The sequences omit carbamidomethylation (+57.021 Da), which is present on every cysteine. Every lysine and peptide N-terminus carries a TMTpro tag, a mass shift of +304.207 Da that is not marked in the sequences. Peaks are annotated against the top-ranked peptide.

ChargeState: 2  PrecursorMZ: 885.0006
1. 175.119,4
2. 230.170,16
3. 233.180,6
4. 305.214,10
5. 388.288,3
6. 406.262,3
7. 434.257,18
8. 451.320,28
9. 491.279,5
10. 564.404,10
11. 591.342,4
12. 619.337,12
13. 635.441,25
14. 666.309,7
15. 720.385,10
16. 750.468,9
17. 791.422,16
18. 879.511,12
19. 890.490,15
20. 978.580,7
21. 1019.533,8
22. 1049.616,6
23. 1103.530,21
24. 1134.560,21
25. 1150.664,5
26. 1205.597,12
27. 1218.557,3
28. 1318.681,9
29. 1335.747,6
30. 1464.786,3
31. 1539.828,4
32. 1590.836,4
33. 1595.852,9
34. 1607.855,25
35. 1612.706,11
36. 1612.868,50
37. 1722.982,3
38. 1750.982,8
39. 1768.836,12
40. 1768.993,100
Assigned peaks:
mz,ion
305.21,intact tag
406.26,a1+
434.26,b1+
451.32,y1+
491.28,b2+
564.40,y2+
591.34,a3+
619.34,b3+
635.44,y3+
720.39,b4+
750.47,y4+
791.42,b5+
879.51,y5+
890.49,b6+
978.58,y6+
1019.53,b7+
1049.62,y7+
1134.56,b8+
1150.66,y8+
1205.60,b9+
1318.68,b10+
1335.75,y10+
1768.99,precursor+
Likeliest peptide: EGQTAVEDALK 99%
PTMs: only the fixed ones
Calculated monoisotopic mass: 1767.9864 Da
Error: +0.2 ppm
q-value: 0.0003
Organism: Python bivittatus
Precursor neutral mass: 1767.987 Da

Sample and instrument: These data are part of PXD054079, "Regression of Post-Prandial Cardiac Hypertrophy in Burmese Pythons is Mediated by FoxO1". The sample was sourced from Python bivittatus. The digest was prepared with trypsin. Analysis was carried out on Q Exactive HF-X. Note that fragments of known charge are reported as if singly charged.